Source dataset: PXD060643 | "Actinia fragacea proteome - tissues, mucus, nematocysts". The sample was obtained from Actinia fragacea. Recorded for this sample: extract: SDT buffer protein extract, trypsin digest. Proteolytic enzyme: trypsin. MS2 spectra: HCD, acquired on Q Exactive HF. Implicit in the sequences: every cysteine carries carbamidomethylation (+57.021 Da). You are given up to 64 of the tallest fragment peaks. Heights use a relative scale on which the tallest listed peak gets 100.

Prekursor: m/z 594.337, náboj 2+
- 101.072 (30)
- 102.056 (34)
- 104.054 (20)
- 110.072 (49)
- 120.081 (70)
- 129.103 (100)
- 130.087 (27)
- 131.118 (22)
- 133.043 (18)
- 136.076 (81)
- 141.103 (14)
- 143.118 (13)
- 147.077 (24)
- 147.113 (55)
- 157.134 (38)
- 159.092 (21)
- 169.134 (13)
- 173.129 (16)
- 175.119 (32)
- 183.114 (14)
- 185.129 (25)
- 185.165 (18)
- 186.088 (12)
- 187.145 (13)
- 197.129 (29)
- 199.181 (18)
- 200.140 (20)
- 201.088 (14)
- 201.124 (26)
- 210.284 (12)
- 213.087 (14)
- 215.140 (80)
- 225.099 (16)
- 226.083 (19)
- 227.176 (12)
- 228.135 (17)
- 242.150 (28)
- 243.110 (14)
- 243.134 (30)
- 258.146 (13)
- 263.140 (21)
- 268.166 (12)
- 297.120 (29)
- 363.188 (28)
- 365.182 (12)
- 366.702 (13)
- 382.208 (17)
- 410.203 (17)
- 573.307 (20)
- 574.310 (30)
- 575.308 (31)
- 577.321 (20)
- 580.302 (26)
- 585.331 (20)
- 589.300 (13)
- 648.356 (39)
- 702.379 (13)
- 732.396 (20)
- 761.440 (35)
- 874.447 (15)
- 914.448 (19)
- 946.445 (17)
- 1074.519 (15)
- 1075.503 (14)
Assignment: QNALLATISEK (prob. 99%)
Modified residues: none
Calculated mass: 1186.6558 Da
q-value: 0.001
Protein: ELKS/Rab6-interacting/CAST family member 1-like (LOC116304056, A0A6P8ITP6)
Measured neutral mass: 1186.659 Da
Order not shown by the fragments: Q1-N2, A3-L4, T7-I8, S9-E10
Ion assignments: 101.07 = a1 | 102.06 = E immonium | 129.10 = y1-H2O | 130.09 = y1-NH3 | 147.11 = y1 | 225.10 = b2-H2O | 226.08 = b2-NH3 | 243.11 = b2 | 258.15 = y2-H2O | 297.12 = b3-NH3 | 363.19 = y3 | 410.20 = b4-NH3 | 577.32 = y5 | 585.33 = parent-H2O++ | 648.36 = y6 | 761.44 = y7